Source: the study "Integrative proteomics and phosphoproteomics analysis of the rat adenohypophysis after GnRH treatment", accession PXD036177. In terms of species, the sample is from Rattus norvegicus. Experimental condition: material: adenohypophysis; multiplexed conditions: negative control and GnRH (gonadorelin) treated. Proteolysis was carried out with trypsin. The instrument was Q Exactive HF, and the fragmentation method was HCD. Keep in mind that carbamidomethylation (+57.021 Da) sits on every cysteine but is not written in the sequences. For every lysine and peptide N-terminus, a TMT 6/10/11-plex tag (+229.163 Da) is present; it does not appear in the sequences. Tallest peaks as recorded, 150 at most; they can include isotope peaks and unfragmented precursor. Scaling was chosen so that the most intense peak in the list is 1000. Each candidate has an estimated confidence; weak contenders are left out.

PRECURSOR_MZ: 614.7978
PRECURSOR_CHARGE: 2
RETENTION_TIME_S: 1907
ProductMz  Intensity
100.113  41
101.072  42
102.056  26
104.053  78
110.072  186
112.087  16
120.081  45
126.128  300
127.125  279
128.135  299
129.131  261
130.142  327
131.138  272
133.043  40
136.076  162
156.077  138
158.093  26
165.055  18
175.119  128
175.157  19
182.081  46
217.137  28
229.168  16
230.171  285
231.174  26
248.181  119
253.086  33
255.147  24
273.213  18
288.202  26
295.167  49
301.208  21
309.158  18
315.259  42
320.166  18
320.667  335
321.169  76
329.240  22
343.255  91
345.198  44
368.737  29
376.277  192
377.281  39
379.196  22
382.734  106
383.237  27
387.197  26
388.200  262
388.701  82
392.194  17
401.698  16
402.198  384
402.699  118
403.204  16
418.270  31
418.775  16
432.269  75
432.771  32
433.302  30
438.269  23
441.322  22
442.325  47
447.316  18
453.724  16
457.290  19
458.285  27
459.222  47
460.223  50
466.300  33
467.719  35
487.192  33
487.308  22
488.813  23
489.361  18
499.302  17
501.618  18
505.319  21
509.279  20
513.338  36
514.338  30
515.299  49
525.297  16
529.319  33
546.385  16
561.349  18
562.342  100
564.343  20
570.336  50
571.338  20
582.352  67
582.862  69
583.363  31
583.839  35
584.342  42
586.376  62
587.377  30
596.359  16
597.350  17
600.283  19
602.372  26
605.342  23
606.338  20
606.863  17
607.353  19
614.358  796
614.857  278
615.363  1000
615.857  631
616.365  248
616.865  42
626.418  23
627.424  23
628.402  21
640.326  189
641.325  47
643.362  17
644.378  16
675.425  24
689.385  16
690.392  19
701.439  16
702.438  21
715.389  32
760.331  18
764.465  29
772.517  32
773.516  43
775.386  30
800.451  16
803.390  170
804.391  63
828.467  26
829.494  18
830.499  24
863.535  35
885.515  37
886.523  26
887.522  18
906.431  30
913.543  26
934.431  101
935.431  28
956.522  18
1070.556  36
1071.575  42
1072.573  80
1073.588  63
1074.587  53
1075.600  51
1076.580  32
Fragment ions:
- 182.08: y1 +Y
- 295.17: y2 +L
- 301.21: b1 +A
- 438.27: b2 +H
- 525.30: b3 +S
- 640.33: b4 +D
- 320.67: b4(2+)
- 803.39: b5 +Y
- 402.20: b5(2+)
- 934.43: b6 +M
- 467.72: b6(2+)
- 273.21: a1
- 906.43: a6
- 104.05: imm M
- 110.07: imm H
- 136.08: imm Y
- 230.17: whole tag
- 126.13: reporter ion
- 127.13: reporter ion
- 128.14: reporter ion
- 129.13: reporter ion
- 130.14: reporter ion
- 131.14: reporter ion
- 231.17: whole tag+i
- 321.17: b4(2+)+i
- 402.70: b5(2+)+i
- 403.20: b5(2+)+2i
- 641.33: b4+i
- 804.39: b5+i
- 935.43: b6+i
Matches:
* AHSDYMLY | probable, 95%
Modified residues: only the fixed ones; Chemical formula: C53[13C]4H82N11[15N]O16S; Precursor mass error: +1.1 ppm; Intensity explained: 37%; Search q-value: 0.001; Measured neutral mass: 1227.581 Da; Specificity: one end was not made by the enzyme; Residues whose order the peaks leave open: none